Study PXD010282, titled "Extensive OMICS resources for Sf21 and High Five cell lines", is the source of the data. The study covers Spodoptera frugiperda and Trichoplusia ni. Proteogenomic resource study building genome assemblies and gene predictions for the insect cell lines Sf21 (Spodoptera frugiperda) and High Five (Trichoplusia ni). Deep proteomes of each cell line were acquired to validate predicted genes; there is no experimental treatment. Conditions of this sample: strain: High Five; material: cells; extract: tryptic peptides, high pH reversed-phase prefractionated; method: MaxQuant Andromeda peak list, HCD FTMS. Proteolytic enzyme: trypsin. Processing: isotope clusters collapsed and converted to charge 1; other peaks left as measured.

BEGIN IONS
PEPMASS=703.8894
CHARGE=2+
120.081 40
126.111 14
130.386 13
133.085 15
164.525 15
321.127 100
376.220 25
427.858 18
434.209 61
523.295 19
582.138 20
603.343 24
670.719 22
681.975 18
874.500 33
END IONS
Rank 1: (ac)-MFIVGLTGGLATGK
Est. probability: 90%
Other possibilities: nothing close
Modifications: acetylation on the N-terminus
Molecular formula: C64H107N15O18S
Bond coverage: 5 of 13
Order taken from the database: M1-F2, G5-T7, G8-L10, A11-K14
Explained peaks:
120.081  Imm-F
321.127  b2
376.220  y4
434.209  b3
603.343  y7
874.500  y10